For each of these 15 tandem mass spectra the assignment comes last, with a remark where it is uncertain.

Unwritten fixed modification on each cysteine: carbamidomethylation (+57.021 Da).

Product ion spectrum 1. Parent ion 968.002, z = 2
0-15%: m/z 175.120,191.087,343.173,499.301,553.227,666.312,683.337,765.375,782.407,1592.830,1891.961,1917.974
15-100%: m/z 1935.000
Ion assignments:
- y1, 175.120
- b3, 343.173
- y5, 499.301
- y15, 1592.830
- parent, 1935.000
Candidates:
- RGEPEEVTPQALEAGPVR (prob. 60%)
Measured neutral mass: 1933.989 Da

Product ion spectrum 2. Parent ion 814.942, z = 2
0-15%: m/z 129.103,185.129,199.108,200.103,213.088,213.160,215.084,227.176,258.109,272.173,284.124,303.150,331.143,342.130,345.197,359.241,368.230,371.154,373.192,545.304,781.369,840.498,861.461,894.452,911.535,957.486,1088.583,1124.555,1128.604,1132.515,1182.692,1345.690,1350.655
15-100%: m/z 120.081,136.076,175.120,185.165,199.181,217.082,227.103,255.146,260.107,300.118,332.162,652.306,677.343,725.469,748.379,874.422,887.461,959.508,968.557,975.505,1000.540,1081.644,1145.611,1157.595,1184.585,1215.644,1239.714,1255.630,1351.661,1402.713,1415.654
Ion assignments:
- y1, 175.120
- a2, 199.181
- b2, 227.176
- internal GEA, 258.109
- internal AGM, 260.107
- internal IAGM, 373.192
- y6, 677.343
- y7, 748.379
- y8, 861.461
- y9-H2O, 957.486
- y9, 975.505
- y10, 1088.583
- y11, 1145.611
- y13, 1345.690
- y14, 1402.713
Candidates:
- ILGEAGINIAGMQVSR (prob. 99%)
Measured neutral mass: 1627.869 Da | Residues whose order the peaks leave open: E4-A5, G11-S15

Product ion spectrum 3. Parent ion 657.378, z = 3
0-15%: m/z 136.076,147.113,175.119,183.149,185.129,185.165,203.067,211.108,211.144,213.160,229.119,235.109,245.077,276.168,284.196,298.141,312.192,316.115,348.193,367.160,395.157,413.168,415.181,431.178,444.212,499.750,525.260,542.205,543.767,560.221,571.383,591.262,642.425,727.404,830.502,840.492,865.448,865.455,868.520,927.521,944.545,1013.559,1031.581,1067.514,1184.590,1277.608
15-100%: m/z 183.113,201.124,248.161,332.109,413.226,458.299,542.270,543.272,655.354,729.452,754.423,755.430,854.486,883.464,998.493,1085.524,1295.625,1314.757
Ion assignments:
- y1, 147.113
- a2, 185.165
- b2, 213.160
- y2, 248.161
- internal AVL, 284.196
- internal PIT, 312.192
- internal DEA, 316.115
- internal DEAV, 415.181
- internal KDEA, 444.212
- y4, 458.299
- y5, 571.383
- y6, 642.425
- y7, 729.452
- b7, 755.430
- y8, 830.502
- b8, 868.520
- y9-NH3, 927.521
- y9, 944.545
- y10-H2O, 1013.559
- y10, 1031.581
- y13, 1314.757
Candidates:
- LVKDEAVLASNTSAIPITK (prob. 99%)
Measured neutral mass: 1969.112 Da | Residues whose order the peaks leave open: L1-V2, K3-A6, P16-I17

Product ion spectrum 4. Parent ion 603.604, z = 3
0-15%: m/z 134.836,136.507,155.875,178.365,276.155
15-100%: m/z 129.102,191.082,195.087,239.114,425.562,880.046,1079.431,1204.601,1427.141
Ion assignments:
- y1-H2O, 129.102
- b2, 239.114
- y2, 276.155
Candidates:
- THNTTSGVAHHM[+15.9949]AGDEK (prob. 60%)
Measured neutral mass: 1807.790 Da

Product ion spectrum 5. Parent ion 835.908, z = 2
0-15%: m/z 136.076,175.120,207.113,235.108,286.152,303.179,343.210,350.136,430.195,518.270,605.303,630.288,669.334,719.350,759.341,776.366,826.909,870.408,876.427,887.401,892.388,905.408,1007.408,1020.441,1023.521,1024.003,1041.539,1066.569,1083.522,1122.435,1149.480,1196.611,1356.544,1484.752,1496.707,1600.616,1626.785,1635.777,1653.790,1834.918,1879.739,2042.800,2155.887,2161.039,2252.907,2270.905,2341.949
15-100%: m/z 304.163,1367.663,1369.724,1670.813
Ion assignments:
- y1, 175.120
- y2-H2O, 286.152
- y2, 304.163
- y5, 630.288
- parent-H2O^2, 826.909
- y7-NH3, 870.408
- b10-H2O, 1023.521
- b10, 1041.539
- y9-NH3, 1083.522
- y10-NH3, 1196.611
- b13, 1367.663
- y12, 1369.724
- y13, 1484.752
- b14, 1496.707
- parent, 1670.813
Candidates:
- GEDGVINVTRPNDER (prob. 90%)
Measured neutral mass: 1669.801 Da | Residues whose order the peaks leave open: G1-E2, G4-R10, P11-D13

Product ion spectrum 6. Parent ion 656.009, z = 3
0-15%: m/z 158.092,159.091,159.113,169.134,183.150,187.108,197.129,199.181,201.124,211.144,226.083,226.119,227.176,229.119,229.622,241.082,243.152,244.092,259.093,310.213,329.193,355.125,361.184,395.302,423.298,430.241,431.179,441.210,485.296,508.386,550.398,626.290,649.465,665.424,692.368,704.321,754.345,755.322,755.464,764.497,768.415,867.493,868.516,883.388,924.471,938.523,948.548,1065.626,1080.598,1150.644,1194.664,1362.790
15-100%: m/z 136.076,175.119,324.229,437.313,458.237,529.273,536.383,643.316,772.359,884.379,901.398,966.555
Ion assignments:
- y1-NH3, 158.092
- a2, 169.134
- y1, 175.119
- internal PL-CO, 183.150
- b2, 197.129
- internal LL-CO, 199.181
- internal LD-CO, 201.124
- internal PL, 211.144
- internal EN-H2O, 226.083
- internal APG, 226.119
- internal LL, 227.176
- internal LD, 229.119
- y4^2, 229.622
- internal EE-H2O, 241.082
- internal EN, 244.092
- internal EE, 259.093
- b3, 310.213
- internal PLL, 324.229
- y3, 361.184
- a4, 395.302
- b4, 423.298
- internal LDSD, 431.179
- internal PLLL, 437.313
- y4-NH3, 441.210
- y4, 458.237
- a5, 508.386
- y5, 529.273
- b5, 536.383
- internal PLLLL, 550.398
- y6-NH3, 626.290
- y6, 643.316
- b6, 649.465
- internal PLLLLD, 665.424
- y7-H2O, 754.345
- b7, 764.497
- y7, 772.359
- y8-H2O, 883.388
- y8-NH3, 884.379
- y8, 901.398
- b9-H2O, 948.548
- b9, 966.555
- b10, 1065.626
- b11, 1194.664
Candidates:
- VPLLLLDSDVEENAPGER (prob. 98%)
Measured neutral mass: 1965.005 Da | Residues whose order the peaks leave open: V1-P2, S8-D9, G16-E17

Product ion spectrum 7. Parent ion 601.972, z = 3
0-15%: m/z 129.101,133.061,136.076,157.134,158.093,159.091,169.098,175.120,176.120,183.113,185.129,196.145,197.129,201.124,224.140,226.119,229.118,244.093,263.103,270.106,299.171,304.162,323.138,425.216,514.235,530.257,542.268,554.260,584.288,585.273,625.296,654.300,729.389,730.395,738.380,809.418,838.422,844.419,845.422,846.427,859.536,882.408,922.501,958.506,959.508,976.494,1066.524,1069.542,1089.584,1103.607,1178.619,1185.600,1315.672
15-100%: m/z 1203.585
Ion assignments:
- imm Y, 136.076
- y1-NH3, 158.093
- y1, 175.120
- a2, 201.124
- b2, 229.118
- y3, 425.216
- y4, 554.260
- y5, 625.296
- internal PYHGAQ, 654.300
- y6, 738.380
- y7, 809.418
- b8, 882.408
- y8, 922.501
- y11, 1178.619
- y12, 1315.672
Candidates:
- LDPYHGAQLALAESYR (prob. 99%)
Measured neutral mass: 1802.894 Da | Residues whose order the peaks leave open: L1-D2, P3-Y4, G6-Q8, S14-Y15

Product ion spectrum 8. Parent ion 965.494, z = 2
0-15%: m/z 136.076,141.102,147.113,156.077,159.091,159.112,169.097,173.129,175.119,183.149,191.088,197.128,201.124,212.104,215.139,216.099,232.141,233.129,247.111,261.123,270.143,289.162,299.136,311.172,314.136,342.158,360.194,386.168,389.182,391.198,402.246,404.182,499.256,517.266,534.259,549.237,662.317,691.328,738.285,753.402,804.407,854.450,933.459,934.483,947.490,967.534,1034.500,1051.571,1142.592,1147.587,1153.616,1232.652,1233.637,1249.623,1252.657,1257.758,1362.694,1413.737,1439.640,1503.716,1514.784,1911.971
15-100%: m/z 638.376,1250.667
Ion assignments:
- imm Y, 136.076
- imm W, 159.091
- a2, 173.129
- y1, 175.119
- internal LT-H2O, 197.128
- b2, 201.124
- internal LT, 215.139
- internal SQ, 216.099
- y2, 232.141
- internal YP-CO, 233.129
- internal YP, 261.123
- b3-H2O, 270.143
- y3, 289.162
- y4, 402.246
- b5-H2O, 499.256
- b5, 517.266
- y6, 638.376
- b6-H2O, 662.317
- y7, 753.402
- y8, 854.450
- y9, 967.534
- y10, 1153.616
- y11-H2O, 1232.652
- y11-NH3, 1233.637
- y11, 1250.667
- y12, 1413.737
- y13, 1514.784
Candidates:
- LSSQTYPWLTDHVLGGR (prob. 99%)
Measured neutral mass: 1928.973 Da | Residues whose order the peaks leave open: L1-S2, S3-Q4, H12-V13

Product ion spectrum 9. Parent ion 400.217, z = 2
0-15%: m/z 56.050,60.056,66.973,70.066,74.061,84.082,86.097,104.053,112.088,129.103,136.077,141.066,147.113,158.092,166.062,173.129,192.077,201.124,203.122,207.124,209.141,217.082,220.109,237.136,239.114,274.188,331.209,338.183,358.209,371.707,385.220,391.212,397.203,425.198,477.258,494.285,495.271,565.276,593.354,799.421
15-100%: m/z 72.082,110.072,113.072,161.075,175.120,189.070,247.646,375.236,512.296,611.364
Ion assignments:
- imm V, 72.082
- imm T, 74.061
- imm M, 104.053
- imm H, 110.072
- imm R-NH3, 112.088
- y1-NH3, 158.092
- a2, 161.075
- internal TV-CO, 173.129
- y1, 175.120
- b2, 189.070
- internal TV, 201.124
- internal VH-CO, 209.141
- internal VH, 237.136
- internal HT, 239.114
- y4-H2O^2, 247.646
- y2, 274.188
- internal VHT, 338.183
- y3-NH3, 358.209
- y6^2, 371.707
- y3, 375.236
- parent-H2O^2, 391.212
- a4, 397.203
- b4, 425.198
- y4-H2O, 494.285
- y4-NH3, 495.271
- y4, 512.296
- y5-H2O, 593.354
- y5, 611.364
Candidates:
- GMVHTVR (prob. 99%)
Measured neutral mass: 798.419 Da | Residues whose order the peaks leave open: none

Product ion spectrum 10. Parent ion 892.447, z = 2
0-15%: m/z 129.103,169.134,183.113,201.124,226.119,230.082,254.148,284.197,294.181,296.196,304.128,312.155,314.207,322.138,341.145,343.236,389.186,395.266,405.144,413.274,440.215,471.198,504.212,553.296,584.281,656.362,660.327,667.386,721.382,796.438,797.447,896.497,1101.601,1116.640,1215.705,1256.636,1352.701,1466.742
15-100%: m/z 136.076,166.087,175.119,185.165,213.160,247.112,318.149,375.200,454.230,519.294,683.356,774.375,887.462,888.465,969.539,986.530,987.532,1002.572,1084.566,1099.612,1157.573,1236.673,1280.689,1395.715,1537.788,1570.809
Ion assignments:
- y1, 175.119
- b2-CH4SO, 183.113
- b2, 247.112
- internal DPV, 312.155
- b3, 318.149
- b4, 389.186
- internal M[+15.9949]AAD, 405.144
- b5-CH4SO, 440.215
- b5, 504.212
- y9, 969.539
- y10, 1084.566
- y12, 1280.689
- y13, 1395.715
- y14, 1466.742
- y15, 1537.788
Candidates:
- VM[+15.9949]AADPVDPAELAELAR (prob. 90%)
Measured neutral mass: 1782.879 Da | Residues whose order the peaks leave open: V1-M2, P6-V7, P9-A16

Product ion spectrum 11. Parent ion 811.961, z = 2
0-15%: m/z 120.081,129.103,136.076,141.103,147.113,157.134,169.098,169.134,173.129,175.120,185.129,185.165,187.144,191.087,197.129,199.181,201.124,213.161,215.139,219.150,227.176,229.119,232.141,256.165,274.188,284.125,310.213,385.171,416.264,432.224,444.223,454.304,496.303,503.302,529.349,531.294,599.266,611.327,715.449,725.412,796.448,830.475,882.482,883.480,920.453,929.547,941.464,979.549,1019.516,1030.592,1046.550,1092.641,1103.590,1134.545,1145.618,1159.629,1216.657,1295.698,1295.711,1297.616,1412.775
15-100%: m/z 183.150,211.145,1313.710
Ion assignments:
- internal PA-CO, 141.103
- internal IA-CO, 157.134
- internal PA, 169.098
- internal VP-CO, 169.134
- internal TV-CO, 173.129
- y1, 175.120
- a2, 183.150
- internal IA, 185.129
- internal LV-CO, 185.165
- internal VP, 197.129
- internal TV, 201.124
- b2, 211.145
- internal LV, 213.161
- internal IAA, 256.165
- y2, 274.188
- internal PAD, 284.125
- b3, 310.213
- internal PADT, 385.171
- y4, 416.264
- y5, 529.349
- internal PADTVD, 599.266
- y7, 715.449
- y8, 830.475
- y9, 929.547
- y10, 1030.592
- y11, 1145.618
- y12, 1216.657
- y13-H2O, 1295.698
- y13, 1313.710
- y14, 1412.775
Candidates:
- PLVPADTVDSVIAAVR (prob. 90%)
Measured neutral mass: 1621.907 Da | Residues whose order the peaks leave open: P1-L2, S10-V11

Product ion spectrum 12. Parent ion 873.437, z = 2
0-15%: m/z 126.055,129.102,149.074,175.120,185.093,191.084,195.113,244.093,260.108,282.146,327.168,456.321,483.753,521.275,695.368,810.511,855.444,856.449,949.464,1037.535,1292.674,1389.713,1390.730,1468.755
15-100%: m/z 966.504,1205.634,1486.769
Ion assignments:
- y1, 175.120
- internal PS, 185.093
- internal PP, 195.113
- b2, 260.108
- internal PPS, 282.146
- internal SPAA, 327.168
- y8^2, 483.753
- internal PPSPAA, 521.275
- y13^2, 695.368
- y8-NH3, 949.464
- y8, 966.504
- y9, 1037.535
- y11, 1205.634
- y12, 1292.674
- y13, 1389.713
- y14-H2O, 1468.755
- y14, 1486.769
Candidates:
- MQPPSPAAPVVEETHR (prob. 90%)
Measured neutral mass: 1744.859 Da | Residues whose order the peaks leave open: M1-Q2, P6-A7, P9-H15

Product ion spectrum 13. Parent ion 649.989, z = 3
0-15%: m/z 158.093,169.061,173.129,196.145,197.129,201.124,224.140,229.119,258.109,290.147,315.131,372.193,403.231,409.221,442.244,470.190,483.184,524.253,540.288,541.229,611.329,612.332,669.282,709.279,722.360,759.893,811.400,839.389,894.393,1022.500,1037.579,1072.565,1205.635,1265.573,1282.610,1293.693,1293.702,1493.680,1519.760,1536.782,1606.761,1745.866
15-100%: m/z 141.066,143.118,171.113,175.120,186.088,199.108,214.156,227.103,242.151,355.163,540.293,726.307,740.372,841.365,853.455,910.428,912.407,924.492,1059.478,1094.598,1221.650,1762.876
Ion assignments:
- internal GI-CO, 143.118
- a2, 158.093
- b2-NH3, 169.061
- internal GI, 171.113
- y1, 175.120
- b2, 186.088
- internal PE-CO, 199.108
- internal LD-CO, 201.124
- internal PE, 227.103
- internal LD, 229.119
- internal GIA, 242.151
- internal EQ, 258.109
- y2, 290.147
- internal QDA, 315.131
- internal PEQ, 355.163
- y3, 403.231
- internal PEQD, 470.190
- y4, 540.288
- internal PEQDA, 541.229
- y5, 611.329
- internal PEQDAQ, 669.282
- b7-NH3, 709.279
- y6-H2O, 722.360
- b7, 726.307
- y6, 740.372
- y14-H2O^2, 759.893
- y7, 853.455
- y8, 924.492
- y9, 1037.579
- y10, 1094.598
- y11-NH3, 1205.635
- y12, 1293.693
- y14-NH3, 1519.760
- y14, 1536.782
- y16, 1762.876
Candidates:
- ANPEQDAQGIAIEAHLDR (prob. 99%)
Measured neutral mass: 1946.945 Da | Residues whose order the peaks leave open: A1-N2, P3-E4, Q5-D6

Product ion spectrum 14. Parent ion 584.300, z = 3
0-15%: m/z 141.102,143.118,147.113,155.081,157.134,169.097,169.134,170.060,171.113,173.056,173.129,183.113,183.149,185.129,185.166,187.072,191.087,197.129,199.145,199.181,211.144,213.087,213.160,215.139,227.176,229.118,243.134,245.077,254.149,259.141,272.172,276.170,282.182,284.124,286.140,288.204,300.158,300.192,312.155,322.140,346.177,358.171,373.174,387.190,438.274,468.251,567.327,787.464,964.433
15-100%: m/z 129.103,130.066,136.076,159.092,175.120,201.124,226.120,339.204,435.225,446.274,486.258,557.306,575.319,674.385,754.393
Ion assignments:
- imm Y, 136.076
- internal LG-CO, 143.118
- internal AL-CO, 157.134
- internal LG, 171.113
- internal GD, 173.056
- a2, 173.129
- y1, 175.120
- b2-H2O, 183.113
- internal AL, 185.129
- internal LV-CO, 185.166
- internal EG, 187.072
- internal IT-H2O, 197.129
- b2, 201.124
- internal LV, 213.160
- internal IT, 215.139
- internal DL, 229.118
- internal DE, 245.077
- y2-NH3, 259.141
- y2, 276.170
- internal LGD, 286.140
- internal EGI, 300.158
- internal SYA, 322.140
- b3-H2O, 346.177
- b4, 435.225
- y4, 446.274
- y5-H2O, 557.306
- y5, 575.319
- y6, 674.385
- y7, 787.464
- b9, 964.433
Candidates:
- LSYALGDEDLVEGITR (prob. 99%)
Measured neutral mass: 1749.878 Da | Residues whose order the peaks leave open: L1-S2, Y3-A4, L5-D9, G13-I14

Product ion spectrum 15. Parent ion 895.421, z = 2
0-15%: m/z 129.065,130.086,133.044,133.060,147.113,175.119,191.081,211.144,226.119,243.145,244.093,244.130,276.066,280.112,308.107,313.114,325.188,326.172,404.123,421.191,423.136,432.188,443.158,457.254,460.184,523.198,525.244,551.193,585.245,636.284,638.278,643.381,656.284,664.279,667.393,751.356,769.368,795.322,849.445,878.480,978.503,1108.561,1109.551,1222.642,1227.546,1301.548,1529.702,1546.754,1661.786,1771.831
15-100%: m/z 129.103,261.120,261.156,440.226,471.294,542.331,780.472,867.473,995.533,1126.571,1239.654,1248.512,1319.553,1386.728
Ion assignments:
- b2, 129.065
- y1-H2O, 129.103
- y1-NH3, 130.086
- imm C(cam), 133.044
- y1, 147.113
- internal PI, 211.144
- y2-H2O, 243.145
- b3, 244.093
- y2-NH3, 244.130
- y2, 261.156
- internal DC, 276.066
- internal CF-CO, 280.112
- internal CF, 308.107
- internal PIN, 325.188
- b4, 404.123
- internal CFL, 421.191
- internal DCF, 423.136
- y4, 471.294
- a5, 523.198
- y5, 542.331
- b5, 551.193
- a6, 636.284
- y6, 643.381
- b6, 664.279
- b7, 795.322
- y8, 867.473
- y9-NH3, 978.503
- y9, 995.533
- y10-H2O, 1108.561
- y10-NH3, 1109.551
- y10, 1126.571
- y11-NH3, 1222.642
- y11, 1239.654
- b11, 1248.512
- b12-H2O, 1301.548
- b12, 1319.553
- y12, 1386.728
- b14, 1529.702
- y13, 1546.754
- y14, 1661.786
Candidates:
- GADCFLMQSHTAPINK (prob. 99%)
Measured neutral mass: 1788.827 Da | Residues whose order the peaks leave open: G1-A2, S9-H10, P13-I14

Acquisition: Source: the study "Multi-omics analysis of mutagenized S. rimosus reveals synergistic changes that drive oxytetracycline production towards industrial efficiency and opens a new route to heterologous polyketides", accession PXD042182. The sample was obtained from Streptomyces rimosus subsp. rimosus. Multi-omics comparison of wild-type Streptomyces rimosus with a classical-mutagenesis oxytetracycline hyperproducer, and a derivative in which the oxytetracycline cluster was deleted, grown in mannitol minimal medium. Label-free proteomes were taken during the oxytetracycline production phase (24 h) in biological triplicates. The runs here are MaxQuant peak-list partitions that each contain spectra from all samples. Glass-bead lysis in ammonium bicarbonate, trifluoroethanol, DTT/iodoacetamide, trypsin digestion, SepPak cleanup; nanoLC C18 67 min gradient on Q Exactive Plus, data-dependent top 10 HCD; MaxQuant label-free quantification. Protease used: trypsin. Note that fragments of known charge are reported as if singly charged.